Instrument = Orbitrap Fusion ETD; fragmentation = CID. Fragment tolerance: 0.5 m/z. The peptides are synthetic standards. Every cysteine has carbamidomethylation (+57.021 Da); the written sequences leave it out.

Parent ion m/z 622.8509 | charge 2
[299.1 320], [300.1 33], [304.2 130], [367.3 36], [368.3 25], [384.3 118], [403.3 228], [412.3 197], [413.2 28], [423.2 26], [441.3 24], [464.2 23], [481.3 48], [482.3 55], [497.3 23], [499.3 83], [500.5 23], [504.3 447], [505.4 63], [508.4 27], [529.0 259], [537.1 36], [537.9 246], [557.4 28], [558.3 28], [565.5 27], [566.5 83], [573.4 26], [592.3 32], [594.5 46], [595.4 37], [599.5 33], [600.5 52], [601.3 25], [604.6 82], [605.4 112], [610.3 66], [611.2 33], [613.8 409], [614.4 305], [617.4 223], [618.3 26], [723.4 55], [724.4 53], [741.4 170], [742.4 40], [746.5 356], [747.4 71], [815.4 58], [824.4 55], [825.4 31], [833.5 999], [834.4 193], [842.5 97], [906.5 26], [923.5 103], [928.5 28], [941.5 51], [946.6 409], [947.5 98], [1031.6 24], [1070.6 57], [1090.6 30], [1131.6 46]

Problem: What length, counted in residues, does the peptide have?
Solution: Its length is 11 residues.

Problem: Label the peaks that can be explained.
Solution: y2 304.2 | y3 403.3 | y4 504.3 | y5 617.4 | y6 746.5 | y7 833.5 | y8 946.6 | y9 2+ 537.9 | y10 1131.6 | y10 2+ 566.5 | b3 299.1 | b4 412.3 | b5 499.3 | b7 741.4 | b8 842.5 | b9 941.5 | b10 1070.6 | y7-H2O 815.4 | y8-H2O 928.5 | y9-H2O 2+ 529.0 | b5-H2O 481.3 | b5-NH3 482.3 | b6-H2O 610.3 | b7-H2O 723.4 | b8-H2O 824.4 | b9-H2O 923.5 | a4 384.3 | p-H2O 2+ 613.8 | b4 iso1 413.2 | b5 iso1 500.5 | y4 iso1 505.4 | b6-H2O iso1 611.2 | y5 iso1 618.3 | b7 iso1 742.4 | y6 iso1 747.4 | y7 iso1 834.4 | y8 iso1 947.5

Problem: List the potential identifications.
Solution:
1) LGQLSELTVER, probability 99%

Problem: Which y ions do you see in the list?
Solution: y2, y3, y4, y5, y6, y7, y8, y9 and y10.